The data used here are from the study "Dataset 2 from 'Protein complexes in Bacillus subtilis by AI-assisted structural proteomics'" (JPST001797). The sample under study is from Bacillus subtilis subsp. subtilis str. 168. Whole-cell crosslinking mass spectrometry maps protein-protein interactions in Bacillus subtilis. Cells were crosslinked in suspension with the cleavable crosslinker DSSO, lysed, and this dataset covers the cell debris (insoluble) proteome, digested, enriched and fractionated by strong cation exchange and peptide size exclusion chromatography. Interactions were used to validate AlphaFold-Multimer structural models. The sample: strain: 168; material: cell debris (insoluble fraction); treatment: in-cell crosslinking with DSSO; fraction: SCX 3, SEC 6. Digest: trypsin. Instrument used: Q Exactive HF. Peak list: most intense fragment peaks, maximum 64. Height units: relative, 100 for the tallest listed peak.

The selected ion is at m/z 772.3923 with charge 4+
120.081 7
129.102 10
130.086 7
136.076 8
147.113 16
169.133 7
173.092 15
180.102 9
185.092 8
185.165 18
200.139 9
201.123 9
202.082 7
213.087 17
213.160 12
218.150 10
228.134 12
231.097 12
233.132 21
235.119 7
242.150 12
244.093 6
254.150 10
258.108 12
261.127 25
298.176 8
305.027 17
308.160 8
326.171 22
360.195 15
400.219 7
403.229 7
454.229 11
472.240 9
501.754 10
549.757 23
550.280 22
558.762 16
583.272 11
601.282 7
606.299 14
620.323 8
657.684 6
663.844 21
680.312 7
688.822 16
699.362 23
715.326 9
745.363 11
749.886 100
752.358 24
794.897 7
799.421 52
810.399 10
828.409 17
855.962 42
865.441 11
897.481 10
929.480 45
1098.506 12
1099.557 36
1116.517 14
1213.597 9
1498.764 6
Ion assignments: 147.113 -> y(1), 218.150 -> y(2), 403.229 -> y(4), 752.358 -> y(7), 865.441 -> y(8), 501.754 -> y(9)^2+, 1099.557 -> y(10), 550.280 -> y(10)^2+, 1213.597 -> y(11), 663.844 -> y(12)^2+, 699.362 -> y(13)^2+, 1498.764 -> y(14), 749.886 -> y(14)^2+, 799.421 -> y(15)^2+, 855.962 -> y(16)^2+, 929.480 -> y(17)^2+, 657.684 -> y(18)^3+, 231.097 -> b(2), 472.240 -> b(4), 601.282 -> b(5), 715.326 -> b(6), 828.409 -> b(7), 1116.517 -> b(10), 129.102 -> y(1)-H2O, 130.086 -> y(1)-NH3, 200.139 -> y(2)-H2O, 201.123 -> y(2)-NH3, 897.481 -> y(17)-CH4SO^2+, 213.087 -> b(2)-H2O, 326.171 -> b(3)-H2O, 454.229 -> b(4)-H2O, 583.272 -> b(5)-H2O, 810.399 -> b(7)-H2O, 1098.506 -> b(10)-H2O, 173.092 -> TA internal, 185.165 -> LV-CO internal, 202.082 -> SN internal, 213.160 -> LV internal, 228.134 -> NL internal, 233.132 -> LM(ox)-CO internal, 235.119 -> PH internal, 242.150 -> IQ internal, 244.093 -> EN internal, 258.108 -> QE internal, 261.127 -> LM(ox) internal, 360.195 -> M(ox)LV internal, 400.219 -> TALN internal, 136.076 -> imm Y
Sequence: ETIQENLSNSLM(ox)LVTALNPHIGYENAAK
Reliability: 99%
Runners-up: nothing close
Modifications: oxidation on M12
Monoisotopic mass: 3085.5390 Da
Precursor mass error: +0.3 ppm
Intensity explained: 82%
Source protein: Fumarate hydratase class II (fumC, P07343)
Protein positions: 394-421
Species: Bacillus subtilis